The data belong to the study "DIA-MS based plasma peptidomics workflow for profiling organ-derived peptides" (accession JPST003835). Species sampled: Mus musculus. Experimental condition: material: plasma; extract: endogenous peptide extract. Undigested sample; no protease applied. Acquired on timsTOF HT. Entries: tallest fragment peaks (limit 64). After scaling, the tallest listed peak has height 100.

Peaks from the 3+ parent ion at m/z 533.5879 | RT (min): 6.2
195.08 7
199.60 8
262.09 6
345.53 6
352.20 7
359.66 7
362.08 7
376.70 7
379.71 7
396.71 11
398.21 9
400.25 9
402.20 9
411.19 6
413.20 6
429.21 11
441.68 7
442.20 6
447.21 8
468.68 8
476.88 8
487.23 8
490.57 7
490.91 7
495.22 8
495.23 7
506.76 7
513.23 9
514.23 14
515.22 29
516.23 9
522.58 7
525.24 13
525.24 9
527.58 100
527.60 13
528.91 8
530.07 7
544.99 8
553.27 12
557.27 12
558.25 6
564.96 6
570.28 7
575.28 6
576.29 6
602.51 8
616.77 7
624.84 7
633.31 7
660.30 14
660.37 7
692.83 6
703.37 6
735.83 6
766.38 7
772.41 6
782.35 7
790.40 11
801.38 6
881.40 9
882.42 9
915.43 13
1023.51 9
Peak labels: y5 575.28, y6 703.37, y7 790.40, y10^2+ 570.28, y13^3+ 490.57, y5-H2O 557.27, y5-NH3 558.25, b4-H2O 442.20, b5-H2O 513.23, b6-H2O 660.30, prec-H2O^3+ 527.58, internal SDKA 402.20
Best hit: ESDKAFMSKQEGNK
Estimated confidence: high, 90%
Mods: none; Monoisotopic mass: 1597.7406 Da; Precursor mass error: +0.8 ppm; Matched intensity: 30%; Backbone bonds with an ion: 5 of 13; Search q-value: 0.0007; Measured neutral mass: 1597.742 Da